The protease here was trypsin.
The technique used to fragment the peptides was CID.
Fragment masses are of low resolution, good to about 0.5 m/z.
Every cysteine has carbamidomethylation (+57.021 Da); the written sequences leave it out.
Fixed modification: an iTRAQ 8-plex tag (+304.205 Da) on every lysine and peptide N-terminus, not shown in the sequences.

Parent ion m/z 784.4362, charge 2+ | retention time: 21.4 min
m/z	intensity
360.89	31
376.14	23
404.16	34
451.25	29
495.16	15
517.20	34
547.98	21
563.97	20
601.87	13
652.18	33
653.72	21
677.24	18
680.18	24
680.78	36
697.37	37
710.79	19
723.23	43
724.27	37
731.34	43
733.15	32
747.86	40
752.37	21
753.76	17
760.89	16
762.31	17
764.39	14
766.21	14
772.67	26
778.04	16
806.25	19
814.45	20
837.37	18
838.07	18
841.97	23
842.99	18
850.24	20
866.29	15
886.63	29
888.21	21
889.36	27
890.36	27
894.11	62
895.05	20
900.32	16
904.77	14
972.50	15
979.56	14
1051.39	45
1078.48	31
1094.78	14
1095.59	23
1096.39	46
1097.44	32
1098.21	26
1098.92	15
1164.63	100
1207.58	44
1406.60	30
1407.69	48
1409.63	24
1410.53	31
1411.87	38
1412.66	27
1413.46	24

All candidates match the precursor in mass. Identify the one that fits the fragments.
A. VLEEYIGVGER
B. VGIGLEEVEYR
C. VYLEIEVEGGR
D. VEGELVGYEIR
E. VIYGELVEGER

(E)
Matches (b and y ions) = 6 for A, 2 for B, 6 for C, 2 for D and 11 for E.

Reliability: secure, 98%
Explained peaks:
| m/z | ion |
|---|---|
| 360.89 | y_3+ |
| 376.14 | a_1+ |
| 404.16 | b_1+ |
| 517.20 | b_2+ |
| 652.18 | a_3+ |
| 680.18 | b_3+ |
| 866.29 | b_5+ |
| 888.21 | y_8+ |
| 979.56 | b_6+ |
| 1051.39 | y_9+ |
| 1078.48 | b_7+ |
| 1164.63 | y_10+ |
| 1207.58 | b_8+ |